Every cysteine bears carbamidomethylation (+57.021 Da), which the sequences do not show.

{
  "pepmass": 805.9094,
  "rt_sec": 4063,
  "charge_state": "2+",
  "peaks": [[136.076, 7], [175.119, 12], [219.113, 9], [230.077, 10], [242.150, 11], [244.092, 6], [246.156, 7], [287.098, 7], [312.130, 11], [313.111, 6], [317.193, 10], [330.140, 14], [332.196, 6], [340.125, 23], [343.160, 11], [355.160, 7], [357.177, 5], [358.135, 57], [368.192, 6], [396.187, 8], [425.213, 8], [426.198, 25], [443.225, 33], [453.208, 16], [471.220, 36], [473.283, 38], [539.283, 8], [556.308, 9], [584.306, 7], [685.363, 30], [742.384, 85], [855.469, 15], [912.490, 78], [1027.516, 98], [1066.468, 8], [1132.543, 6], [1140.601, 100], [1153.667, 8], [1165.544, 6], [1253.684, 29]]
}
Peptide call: GGDGAIIDGLGPDGVAAR
Chance of being right: 99%
PTMs: none
Error: -1.1 ppm
Matched intensity: 85%
Neutral mass: 1609.804 Da
Stretches of unproven order: G1-D3, P12-D13, G14-V15
Peak assignments: 175.119 [y1+], 246.156 [y2+], 317.193 [y3+], 473.283 [y5+], 685.363 [y7+], 742.384 [y8+], 855.469 [y9+], 912.490 [y10+], 1027.516 [y11+], 1140.601 [y12+], 1253.684 [y13+], 230.077 [b3+], 287.098 [b4+], 358.135 [b5+], 471.220 [b6+], 584.306 [b7+], 340.125 [b5-H2O+], 453.208 [b6-H2O+], 330.140 [a5+], 443.225 [a6+], 556.308 [a7+], 242.150 [int. GAI], 244.092 [int. DGA], 343.160 [int. DGLG], 357.177 [int. DGAI]

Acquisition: This one is from Methylocystis hydrogenophila. The sample: strain: SC2; material: cells. The protease used was trypsin. The instrument in this experiment was Q Exactive.